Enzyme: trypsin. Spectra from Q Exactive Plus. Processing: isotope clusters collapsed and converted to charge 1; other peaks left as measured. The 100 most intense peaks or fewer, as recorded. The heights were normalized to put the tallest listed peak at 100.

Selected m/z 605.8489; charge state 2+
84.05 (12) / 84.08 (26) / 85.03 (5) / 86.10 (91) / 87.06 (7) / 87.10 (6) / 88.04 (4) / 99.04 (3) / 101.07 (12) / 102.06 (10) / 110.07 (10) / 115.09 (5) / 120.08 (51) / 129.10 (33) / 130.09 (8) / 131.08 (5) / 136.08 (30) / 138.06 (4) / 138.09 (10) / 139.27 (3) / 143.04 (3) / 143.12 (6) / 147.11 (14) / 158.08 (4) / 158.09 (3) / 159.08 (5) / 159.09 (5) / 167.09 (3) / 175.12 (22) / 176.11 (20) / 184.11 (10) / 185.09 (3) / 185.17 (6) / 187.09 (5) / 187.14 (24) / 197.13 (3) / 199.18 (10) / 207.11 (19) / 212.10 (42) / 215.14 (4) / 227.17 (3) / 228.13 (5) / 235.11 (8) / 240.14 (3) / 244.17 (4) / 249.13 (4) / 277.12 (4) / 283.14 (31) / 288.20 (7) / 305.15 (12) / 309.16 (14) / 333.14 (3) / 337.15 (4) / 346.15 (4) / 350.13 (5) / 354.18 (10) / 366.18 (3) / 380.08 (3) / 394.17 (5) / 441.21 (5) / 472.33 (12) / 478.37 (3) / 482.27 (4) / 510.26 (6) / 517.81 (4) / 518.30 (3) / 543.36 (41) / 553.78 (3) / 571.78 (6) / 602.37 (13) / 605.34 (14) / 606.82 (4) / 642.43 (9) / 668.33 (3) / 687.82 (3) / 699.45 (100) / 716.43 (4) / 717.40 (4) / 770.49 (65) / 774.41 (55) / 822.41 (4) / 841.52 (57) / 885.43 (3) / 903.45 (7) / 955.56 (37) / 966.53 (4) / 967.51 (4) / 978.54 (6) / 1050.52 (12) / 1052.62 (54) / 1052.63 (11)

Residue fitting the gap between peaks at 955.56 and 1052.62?
A gap of 97.06 fits proline (P), residue mass 97.05.

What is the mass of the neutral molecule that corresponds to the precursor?
Computed: 1209.683 Da. Method: (m/z − 1.00728) × 2.

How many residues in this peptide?
Peptide length = 13 residues.

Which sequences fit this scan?
ASPNAAGVAALIR, probability 0.99

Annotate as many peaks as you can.
86.10 -> imm L/I | 87.06 -> imm N | 87.10 -> imm L/I isotope | 131.08 -> a2 | 158.09 -> y1-17 | 159.08 -> b2 | 175.12 -> y1 | 184.11 -> internal-PN-28 | 185.09 -> internal-SP | 199.18 -> internal-LI-28 | 212.10 -> internal-PN | 227.17 -> internal-LI | 228.13 -> a3 | 283.14 -> internal-PNA | 288.20 -> y2 | 354.18 -> internal-PNAA | 441.21 -> b5 | 472.33 -> y4 | 510.26 -> internal-PNAAGV | 518.30 -> y11-17^2 | 543.36 -> y5 | 642.43 -> y6 | 668.33 -> b8 | 699.45 -> y7 | 770.49 -> y8 | 841.52 -> y9 | 955.56 -> y10 | 1052.62 -> y11

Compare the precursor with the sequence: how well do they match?
theoretical_mz=605.8488; error=+0.2 ppm.

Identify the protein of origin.
Subtilase family protein (SAMN05444388_101751, A0A1M5H8U8), residues 464 to 476; it is shared, with other genes numbering 1.

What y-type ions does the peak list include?
y1, y2, y4, y5, y6, y7, y8, y9, y10 and y11.